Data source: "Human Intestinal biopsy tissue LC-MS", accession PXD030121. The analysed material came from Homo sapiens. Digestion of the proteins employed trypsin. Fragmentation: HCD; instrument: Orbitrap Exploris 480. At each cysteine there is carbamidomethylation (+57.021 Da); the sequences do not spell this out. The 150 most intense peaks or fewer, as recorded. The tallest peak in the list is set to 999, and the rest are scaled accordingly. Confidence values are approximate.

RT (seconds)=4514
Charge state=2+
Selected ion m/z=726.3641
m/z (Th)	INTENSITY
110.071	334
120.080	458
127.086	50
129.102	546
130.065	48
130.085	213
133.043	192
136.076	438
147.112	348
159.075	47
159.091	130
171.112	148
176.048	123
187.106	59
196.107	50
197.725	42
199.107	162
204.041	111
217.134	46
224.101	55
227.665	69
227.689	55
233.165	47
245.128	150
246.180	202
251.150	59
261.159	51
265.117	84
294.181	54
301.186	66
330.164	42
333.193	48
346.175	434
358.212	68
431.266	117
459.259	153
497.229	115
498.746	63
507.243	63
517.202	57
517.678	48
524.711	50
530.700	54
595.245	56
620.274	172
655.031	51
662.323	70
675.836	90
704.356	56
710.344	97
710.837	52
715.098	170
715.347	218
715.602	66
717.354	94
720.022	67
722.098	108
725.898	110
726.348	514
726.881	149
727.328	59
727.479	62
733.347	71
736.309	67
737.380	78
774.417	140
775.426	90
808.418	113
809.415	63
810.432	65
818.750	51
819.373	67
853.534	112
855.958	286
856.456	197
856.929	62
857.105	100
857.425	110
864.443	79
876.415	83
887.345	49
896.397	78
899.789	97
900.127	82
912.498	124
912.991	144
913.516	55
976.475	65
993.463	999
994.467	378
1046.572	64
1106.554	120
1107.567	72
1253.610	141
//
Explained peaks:
m/z 147.112: y1
m/z 333.193: y2
m/z 710.344: y5
m/z 896.397: y7
m/z 993.463: y8
m/z 497.229: y8^2+
m/z 1106.554: y9
m/z 1253.610: y10
m/z 675.836: y11^2+
m/z 199.107: b2
m/z 346.175: b3
m/z 459.259: b4
m/z 129.102: y1-H2O
m/z 130.085: y1-NH3
m/z 171.112: a2
m/z 431.266: a4
m/z 717.354: precursor-H2O^2+
m/z 358.212: int. PFL
m/z 120.080: immonium F
m/z 159.091: immonium W
m/z 994.467: y8 M+1
m/z 1107.567: y9 M+1
Interpretation: TPFLPADETFWK, very high
Source protein: C-C chemokine receptor-like 2 (CCRL2, O00421)
Position in protein: 186-197